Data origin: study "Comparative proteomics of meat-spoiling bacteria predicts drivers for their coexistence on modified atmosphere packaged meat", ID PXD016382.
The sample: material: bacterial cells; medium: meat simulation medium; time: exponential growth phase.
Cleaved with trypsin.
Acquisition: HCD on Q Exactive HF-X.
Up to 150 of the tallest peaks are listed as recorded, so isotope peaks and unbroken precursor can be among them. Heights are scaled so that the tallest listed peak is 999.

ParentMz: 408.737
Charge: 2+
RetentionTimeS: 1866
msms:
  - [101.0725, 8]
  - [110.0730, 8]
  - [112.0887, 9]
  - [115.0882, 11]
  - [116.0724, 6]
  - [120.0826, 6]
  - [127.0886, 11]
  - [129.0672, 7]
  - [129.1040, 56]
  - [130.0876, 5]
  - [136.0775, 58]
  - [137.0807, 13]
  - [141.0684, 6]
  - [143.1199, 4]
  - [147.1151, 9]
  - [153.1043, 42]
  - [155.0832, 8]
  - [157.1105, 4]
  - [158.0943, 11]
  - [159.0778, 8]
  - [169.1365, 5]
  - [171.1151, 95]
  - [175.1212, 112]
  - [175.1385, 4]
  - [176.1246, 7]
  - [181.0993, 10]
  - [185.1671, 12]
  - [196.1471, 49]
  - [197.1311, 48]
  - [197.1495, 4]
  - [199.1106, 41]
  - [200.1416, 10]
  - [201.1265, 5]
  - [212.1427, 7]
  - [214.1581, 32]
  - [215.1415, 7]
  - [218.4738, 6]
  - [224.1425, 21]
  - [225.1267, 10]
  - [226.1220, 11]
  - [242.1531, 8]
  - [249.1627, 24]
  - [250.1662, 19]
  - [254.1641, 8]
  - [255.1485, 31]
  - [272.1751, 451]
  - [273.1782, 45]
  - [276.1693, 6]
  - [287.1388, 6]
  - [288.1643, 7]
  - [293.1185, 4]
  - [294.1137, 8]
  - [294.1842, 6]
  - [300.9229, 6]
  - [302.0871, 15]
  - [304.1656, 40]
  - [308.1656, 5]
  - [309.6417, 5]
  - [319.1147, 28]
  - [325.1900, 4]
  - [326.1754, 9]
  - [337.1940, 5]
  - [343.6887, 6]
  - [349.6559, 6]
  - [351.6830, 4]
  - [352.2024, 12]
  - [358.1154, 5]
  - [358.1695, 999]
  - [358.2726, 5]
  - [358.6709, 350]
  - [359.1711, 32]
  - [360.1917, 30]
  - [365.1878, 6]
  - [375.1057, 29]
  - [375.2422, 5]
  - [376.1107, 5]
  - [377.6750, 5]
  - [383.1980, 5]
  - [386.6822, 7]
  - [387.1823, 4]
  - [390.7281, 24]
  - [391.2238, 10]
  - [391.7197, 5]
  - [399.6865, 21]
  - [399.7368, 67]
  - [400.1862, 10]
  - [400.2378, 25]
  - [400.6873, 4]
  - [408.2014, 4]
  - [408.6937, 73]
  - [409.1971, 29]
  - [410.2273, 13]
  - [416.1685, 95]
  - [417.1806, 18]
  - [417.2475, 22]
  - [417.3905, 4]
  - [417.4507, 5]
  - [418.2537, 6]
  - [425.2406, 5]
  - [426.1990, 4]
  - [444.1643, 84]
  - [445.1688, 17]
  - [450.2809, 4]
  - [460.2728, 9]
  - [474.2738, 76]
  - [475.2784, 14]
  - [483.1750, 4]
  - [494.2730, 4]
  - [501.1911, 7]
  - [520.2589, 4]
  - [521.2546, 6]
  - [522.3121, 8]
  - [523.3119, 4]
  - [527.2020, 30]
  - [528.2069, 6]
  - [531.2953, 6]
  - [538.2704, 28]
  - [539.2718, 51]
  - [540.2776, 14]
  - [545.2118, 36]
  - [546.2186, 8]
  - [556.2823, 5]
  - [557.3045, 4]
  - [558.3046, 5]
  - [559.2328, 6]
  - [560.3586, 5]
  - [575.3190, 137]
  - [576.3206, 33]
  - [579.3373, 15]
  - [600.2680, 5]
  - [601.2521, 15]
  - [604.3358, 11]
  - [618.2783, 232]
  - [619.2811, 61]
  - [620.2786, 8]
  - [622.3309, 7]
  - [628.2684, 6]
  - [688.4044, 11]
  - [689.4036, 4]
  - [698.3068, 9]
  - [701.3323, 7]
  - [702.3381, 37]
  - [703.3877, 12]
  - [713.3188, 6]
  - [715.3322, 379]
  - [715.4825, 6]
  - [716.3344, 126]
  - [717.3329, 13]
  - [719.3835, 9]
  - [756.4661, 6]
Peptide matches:
1. QLTGIER - 90%
Molecular formula: C34H61N11O12
Share of listed intensity explained: 14%
Cleavages seen: 6 of 6
Precursor neutral mass: 815.459 Da
Residues the ladder does not order: none
Peak labels: 101.07 [a1]; 112.09 [immonium R-17]; 157.11 [y1-18]; 158.09 [y1-17]; 175.12 [y1]; 176.12 [y1 iso1]; 214.16 [a2]; 224.14 [b2-18]; 225.13 [b2-17]; 242.15 [b2]; 287.14 [y2-17]; 288.16 [y5(2+)]; 304.17 [y2]; 325.19 [b3-18]; 326.18 [b3-17]; 383.20 [b4-17]; 399.74 [precursor-18(2+)]; 400.24 [precursor-18(2+) iso1]; 417.25 [y3]; 418.25 [y3 iso1]; 474.27 [y4]; 475.28 [y4 iso1]; 557.30 [y5-18]; 558.30 [y5-17]; 575.32 [y5]; 576.32 [y5 iso1]; 688.40 [y6]; 689.40 [y6 iso1]